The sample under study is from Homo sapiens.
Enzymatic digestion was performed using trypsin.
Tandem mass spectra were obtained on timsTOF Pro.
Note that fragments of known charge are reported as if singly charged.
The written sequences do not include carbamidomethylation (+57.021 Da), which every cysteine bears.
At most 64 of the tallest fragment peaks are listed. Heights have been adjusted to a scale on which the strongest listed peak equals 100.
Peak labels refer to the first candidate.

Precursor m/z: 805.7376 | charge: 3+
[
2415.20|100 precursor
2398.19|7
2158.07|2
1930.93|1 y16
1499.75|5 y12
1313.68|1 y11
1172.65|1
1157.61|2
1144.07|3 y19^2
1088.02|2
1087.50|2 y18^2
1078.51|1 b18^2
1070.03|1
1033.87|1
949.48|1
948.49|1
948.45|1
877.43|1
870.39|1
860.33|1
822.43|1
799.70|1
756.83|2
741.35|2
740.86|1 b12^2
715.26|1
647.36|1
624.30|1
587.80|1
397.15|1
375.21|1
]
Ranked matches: {"KINESTQN[Deamidated]WHQLEN[Deamidated]IGNFIK": "20%", "KINESTQN[Deamidated]WHQLENIGN[Deamidated]FIK": "20%", "KINESTQN[Deamidated]WHQ[Deamidated]LENIGNFIK": "10%", "KIN[Deamidated]ESTQNWHQLEN[Deamidated]IGNFIK": "10%"}
Measured neutral mass: 2414.191 Da